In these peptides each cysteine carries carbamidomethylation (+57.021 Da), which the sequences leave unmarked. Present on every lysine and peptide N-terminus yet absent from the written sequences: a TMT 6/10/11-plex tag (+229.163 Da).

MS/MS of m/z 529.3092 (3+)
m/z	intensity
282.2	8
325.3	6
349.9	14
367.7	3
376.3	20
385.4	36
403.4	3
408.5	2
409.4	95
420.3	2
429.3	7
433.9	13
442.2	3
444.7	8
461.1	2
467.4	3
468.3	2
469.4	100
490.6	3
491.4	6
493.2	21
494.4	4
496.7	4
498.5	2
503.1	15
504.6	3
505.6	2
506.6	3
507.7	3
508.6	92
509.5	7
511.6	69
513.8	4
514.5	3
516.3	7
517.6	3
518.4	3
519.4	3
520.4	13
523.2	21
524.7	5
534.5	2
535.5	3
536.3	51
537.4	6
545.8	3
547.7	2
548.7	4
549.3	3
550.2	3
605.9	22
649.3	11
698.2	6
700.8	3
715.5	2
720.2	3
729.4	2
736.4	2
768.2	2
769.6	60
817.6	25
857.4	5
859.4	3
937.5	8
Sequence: ASAPAAAPALCK (very high)
Molecular formula: C64[13C]8H122N16[15N]2O19S
Theoretical neutral mass: 1584.9063 Da
Precursor error: -0.4 ppm
Matched intensity: 56%
Taxon: Mus musculus
Assigned peaks: 349.9 -> b6²⁺ | 376.3 -> y1 | 385.4 -> b7²⁺ | 409.4 -> y5²⁺ | 433.9 -> b8²⁺ | 469.4 -> b9²⁺ | 523.2 -> precursor-H2O³⁺ | 536.3 -> y2 | 537.4 -> y2 13C | 605.9 -> b11²⁺ | 649.3 -> y3 | 769.6 -> b7 | 817.6 -> y5 | 937.5 -> b9

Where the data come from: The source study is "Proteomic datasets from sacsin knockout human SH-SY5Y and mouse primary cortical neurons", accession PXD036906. Source species: Mus musculus. Protease: trypsin. Acquired with CID fragmentation. Fragment masses are of low resolution, good to about 0.5 m/z.